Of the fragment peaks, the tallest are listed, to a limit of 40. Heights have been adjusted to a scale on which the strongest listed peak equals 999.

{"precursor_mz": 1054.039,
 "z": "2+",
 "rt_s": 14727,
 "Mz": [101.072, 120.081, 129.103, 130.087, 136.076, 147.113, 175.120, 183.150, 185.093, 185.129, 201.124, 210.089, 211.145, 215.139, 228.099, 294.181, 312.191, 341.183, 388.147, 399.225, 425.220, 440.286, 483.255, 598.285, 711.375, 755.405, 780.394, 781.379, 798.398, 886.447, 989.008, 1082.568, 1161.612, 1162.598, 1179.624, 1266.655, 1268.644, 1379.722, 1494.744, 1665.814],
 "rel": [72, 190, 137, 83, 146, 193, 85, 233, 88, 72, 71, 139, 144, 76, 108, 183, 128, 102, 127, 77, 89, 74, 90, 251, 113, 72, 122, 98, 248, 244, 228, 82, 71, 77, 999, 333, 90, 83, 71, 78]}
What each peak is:
147.113,y1 +K
294.181,y2 +F
425.220,y3 +M
886.447,y7
1082.568,y9 +PV
1179.624,y10 +P
1266.655,y11 +S
1379.722,y12 +L
1494.744,y13 +D
1665.814,y15 +GN
989.008,y18(2+) +PIT
228.099,b2 +[Carbamyl]-SP
341.183,b3 +I
129.103,y1-H2O
130.087,y1-NH3
1161.612,y10-H2O
1162.598,y10-NH3
210.089,b2-H2O
183.150,int. PI-CO
185.093,int. SP
201.124,int. LS
211.145,int. PI
215.139,int. IT
312.191,int. PIT
388.147,int. TGND
483.255,int. PITGN
598.285,int. PITGND
120.081,immonium F
Proposed peptides:
  [Carbamyl]-SPITGNDLSPPVSFNLMFK (prob. 99%)
Mods: carbamylation on the N-terminus; Chemical formula: C95H147N23O29S; Monoisotopic mass: 2106.0456 Da; Explained intensity: 79%; Backbone bonds with an ion: 13 of 18; Protein match: Glycine--tRNA ligase (GARS1, P41250); Location: 265-283

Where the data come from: The analysed material came from Homo sapiens. Recorded for this sample: material: cell line; strain: IGROV1CP. Proteins were cut into peptides with trypsin. The spectra were recorded with HCD fragmentation.